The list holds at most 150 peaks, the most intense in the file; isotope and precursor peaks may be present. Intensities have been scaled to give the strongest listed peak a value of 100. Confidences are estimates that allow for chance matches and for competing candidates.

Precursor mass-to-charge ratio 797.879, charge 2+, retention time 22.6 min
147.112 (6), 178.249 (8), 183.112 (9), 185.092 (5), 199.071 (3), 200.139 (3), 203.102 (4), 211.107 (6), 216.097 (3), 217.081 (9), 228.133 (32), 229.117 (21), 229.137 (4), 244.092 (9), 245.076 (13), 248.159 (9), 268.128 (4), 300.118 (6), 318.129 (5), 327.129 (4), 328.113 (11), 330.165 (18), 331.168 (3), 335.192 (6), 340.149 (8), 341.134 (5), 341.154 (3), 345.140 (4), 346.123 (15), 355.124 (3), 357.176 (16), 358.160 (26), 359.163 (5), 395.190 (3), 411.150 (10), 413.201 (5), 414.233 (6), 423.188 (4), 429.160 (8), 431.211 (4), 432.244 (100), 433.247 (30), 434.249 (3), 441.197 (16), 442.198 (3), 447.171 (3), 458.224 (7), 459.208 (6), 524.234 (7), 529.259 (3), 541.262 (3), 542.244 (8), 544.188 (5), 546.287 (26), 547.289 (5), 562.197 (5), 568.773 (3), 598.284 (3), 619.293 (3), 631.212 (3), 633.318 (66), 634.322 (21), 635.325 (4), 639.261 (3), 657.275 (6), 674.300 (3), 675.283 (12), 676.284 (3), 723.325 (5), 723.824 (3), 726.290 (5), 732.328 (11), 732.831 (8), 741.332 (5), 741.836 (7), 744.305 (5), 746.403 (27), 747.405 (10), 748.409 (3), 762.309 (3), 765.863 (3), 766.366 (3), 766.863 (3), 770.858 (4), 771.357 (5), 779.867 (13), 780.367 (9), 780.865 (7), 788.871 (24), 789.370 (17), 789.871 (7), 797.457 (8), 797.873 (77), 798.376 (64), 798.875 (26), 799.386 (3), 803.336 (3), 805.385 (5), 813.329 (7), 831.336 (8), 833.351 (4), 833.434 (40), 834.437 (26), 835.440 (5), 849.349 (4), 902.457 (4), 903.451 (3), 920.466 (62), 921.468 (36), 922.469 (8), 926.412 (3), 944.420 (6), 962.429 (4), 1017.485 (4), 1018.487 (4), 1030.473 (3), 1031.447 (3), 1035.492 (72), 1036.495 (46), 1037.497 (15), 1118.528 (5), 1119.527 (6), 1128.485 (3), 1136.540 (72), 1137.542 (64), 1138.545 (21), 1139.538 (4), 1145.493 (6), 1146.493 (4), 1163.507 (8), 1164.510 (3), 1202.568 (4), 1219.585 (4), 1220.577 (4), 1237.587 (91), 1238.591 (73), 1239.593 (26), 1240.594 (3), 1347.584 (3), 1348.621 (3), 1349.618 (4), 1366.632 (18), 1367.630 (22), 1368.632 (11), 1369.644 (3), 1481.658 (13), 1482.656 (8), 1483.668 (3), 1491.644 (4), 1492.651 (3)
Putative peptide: LN(deam)ETTDSSISNPSTK
Chance of being right: 0.98
Other candidates: none
Mods: deamidation on N2; Formula: C64H107N17O30; Theoretical neutral mass: 1593.7370 Da; Intensity explained: 85%; Observed mass: 1593.743 Da; Order not fixed by the main ion series: none
Matched peaks:
m/z 432.24: y4
m/z 1237.59: y12
m/z 797.87: p^2+
m/z 1238.59: y12 iso1
m/z 1136.54: y11
m/z 1035.49: y10
m/z 633.32: y6
m/z 1137.54: y11 iso1
m/z 798.38: p^2+ iso1
m/z 920.47: y9
m/z 1036.50: y10 iso1
m/z 833.43: y8
m/z 921.47: y9 iso1
m/z 433.25: y4 iso1
m/z 746.40: y7
m/z 358.16: b3
m/z 798.88: p^2+ iso2
m/z 1239.59: y12 iso2
m/z 834.44: y8 iso1
m/z 546.29: y5
m/z 788.87: p-H2O^2+
m/z 1367.63: y13 iso1
m/z 1138.55: y11 iso2
m/z 229.12: b2
m/z 634.32: y6 iso1
m/z 330.17: a3
m/z 1366.63: y13
m/z 789.37: p-H2O^2+ iso1
m/z 441.20: b4-H2O
m/z 1037.50: y10 iso2
m/z 346.12: int(N(deam)ET)
m/z 245.08: int(N(deam)E)
m/z 1481.66: y14
m/z 675.28: b6
m/z 732.33: y14-H2O^2+
m/z 1368.63: y13 iso2
m/z 328.11: int(N(deam)ET-H2O)
m/z 747.41: y7 iso1
m/z 217.08: int(TD)
m/z 248.16: y2
m/z 831.34: b8-H2O
m/z 1163.51: b11
m/z 542.24: b5-H2O
m/z 922.47: y9 iso2
m/z 340.15: b3-H2O
m/z 732.83: y14-H2O^2+ iso1
m/z 1482.66: y14 iso1
m/z 789.87: p-H2O^2+ iso2
m/z 741.84: y14^2+ iso1
m/z 414.23: y4-H2O
m/z 335.19: y3
m/z 459.21: b4
m/z 147.11: y1
m/z 211.11: b2-H2O
m/z 944.42: b9-H2O
m/z 1119.53: y11-H2O iso1
m/z 657.28: b6-H2O
m/z 300.12: int(TTD-H2O)
m/z 1145.49: b11-H2O
m/z 835.44: y8 iso2
m/z 547.29: y5 iso1
m/z 318.13: int(TTD)
m/z 744.31: b7-H2O
m/z 359.16: b3 iso1
m/z 341.13: b3-NH3
m/z 741.33: y14^2+
m/z 1118.53: y11-H2O
m/z 185.09: int(PS)
m/z 1219.59: y12-H2O
m/z 962.43: b9
m/z 203.10: int(TT)
m/z 1017.49: y10-H2O
m/z 1146.49: b11-H2O iso1
m/z 1018.49: y10-H2O iso1
m/z 1349.62: y13-H2O iso1
m/z 849.35: b8
m/z 635.33: y6 iso2
m/z 902.46: y9-H2O
m/z 431.21: a4
m/z 1483.67: y14 iso2
m/z 748.41: y7 iso2
m/z 199.07: int(TD-H2O)
m/z 1031.45: b10-H2O
m/z 331.17: a3 iso1
m/z 1164.51: b11 iso1
m/z 1369.64: y13 iso3
m/z 1348.62: y13-H2O
m/z 762.31: b7
m/z 442.20: b4-H2O iso1
m/z 1347.58: b13
m/z 676.28: b6 iso1
m/z 1240.59: y12 iso3
m/z 434.25: y4 iso2
m/z 341.15: b3-H2O iso1
m/z 529.26: y5-NH3
m/z 568.77: y11^2+
m/z 447.17: int(N(deam)ETT)
m/z 619.29: y12^2+

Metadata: Species of origin: Arabidopsis thaliana. Experimental condition: material: seedlings, MIK2-HA gel band; genotype: 35S::MIK2-HA overexpression; time: 2 weeks; medium: 1/2 MS plates; extract: anti-HA immunoprecipitation, in-gel trypsin digest. Digestion was done with trypsin. Fragmentation was carried out by HCD, with Orbitrap Fusion Lumos as the instrument.